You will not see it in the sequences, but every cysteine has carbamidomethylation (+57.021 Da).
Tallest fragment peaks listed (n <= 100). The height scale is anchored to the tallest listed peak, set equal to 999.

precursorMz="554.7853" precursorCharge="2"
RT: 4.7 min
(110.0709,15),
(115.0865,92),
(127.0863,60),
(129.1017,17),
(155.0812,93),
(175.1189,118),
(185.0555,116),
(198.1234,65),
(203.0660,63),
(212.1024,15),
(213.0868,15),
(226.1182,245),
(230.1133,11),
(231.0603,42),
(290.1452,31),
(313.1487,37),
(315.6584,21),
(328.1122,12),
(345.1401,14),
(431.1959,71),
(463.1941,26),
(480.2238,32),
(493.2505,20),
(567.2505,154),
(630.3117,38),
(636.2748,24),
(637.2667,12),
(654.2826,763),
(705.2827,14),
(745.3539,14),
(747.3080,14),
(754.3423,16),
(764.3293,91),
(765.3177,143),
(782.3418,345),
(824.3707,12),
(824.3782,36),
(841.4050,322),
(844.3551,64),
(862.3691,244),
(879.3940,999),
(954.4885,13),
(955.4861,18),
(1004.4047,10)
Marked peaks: 110.0709: H immonium; 127.0863: a2; 155.0812: b2; 175.1189: y1; 315.6584: y5++; 493.2505: y4; 630.3117: y5; 824.3782: y7-NH3; 841.4050: y7; 954.4885: y8
Best candidate: GPLPNHFNGR - 99%
Modified residues: none
Calculated mass: 1107.5574 Da
Mass error: -1.2 ppm
Share of listed intensity explained: 16%
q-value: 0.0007
Measured neutral mass: 1107.556 Da
Stretches of unproven order: G1-P2, P4-N5, F7-G9

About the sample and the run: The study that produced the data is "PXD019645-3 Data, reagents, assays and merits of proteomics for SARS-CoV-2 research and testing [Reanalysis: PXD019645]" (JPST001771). Proteins were digested with trypsin. Acquisition instrument: Orbitrap Fusion Lumos.